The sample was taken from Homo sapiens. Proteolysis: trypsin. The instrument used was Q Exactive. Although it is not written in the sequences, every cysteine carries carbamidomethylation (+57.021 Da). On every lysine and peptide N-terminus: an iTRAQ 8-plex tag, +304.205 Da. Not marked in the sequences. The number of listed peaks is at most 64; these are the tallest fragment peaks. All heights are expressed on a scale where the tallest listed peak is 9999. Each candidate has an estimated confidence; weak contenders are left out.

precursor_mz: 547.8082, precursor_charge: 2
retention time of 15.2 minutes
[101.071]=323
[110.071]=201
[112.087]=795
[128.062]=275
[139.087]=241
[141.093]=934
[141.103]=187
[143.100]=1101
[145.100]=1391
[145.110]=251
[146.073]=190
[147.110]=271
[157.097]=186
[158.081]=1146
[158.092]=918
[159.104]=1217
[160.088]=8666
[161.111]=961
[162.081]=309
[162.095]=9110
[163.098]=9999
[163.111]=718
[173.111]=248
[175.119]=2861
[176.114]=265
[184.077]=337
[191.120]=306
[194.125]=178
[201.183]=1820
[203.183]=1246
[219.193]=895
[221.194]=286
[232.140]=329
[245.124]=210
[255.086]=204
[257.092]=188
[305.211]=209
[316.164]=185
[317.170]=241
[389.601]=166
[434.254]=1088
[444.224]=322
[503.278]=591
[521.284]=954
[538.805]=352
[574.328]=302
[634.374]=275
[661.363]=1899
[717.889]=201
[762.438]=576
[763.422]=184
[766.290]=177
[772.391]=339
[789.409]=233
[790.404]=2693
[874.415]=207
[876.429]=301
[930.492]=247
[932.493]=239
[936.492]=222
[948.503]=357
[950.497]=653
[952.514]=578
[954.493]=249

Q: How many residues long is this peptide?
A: 7 residues long.

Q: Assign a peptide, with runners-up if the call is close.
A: ESIQASR [95%]

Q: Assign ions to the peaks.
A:
175.12,y1
574.33,y5
661.36,y6
434.25,b1
521.28,b2
634.37,b3
762.44,b4
158.09,y1-NH3
245.12,y2-NH3
316.16,y3-NH3
444.22,y4-NH3
503.28,b2-H2O
538.81,precursor-H2O^2+
101.07,imm Q
112.09,imm R-NH3
305.21,cleaved tag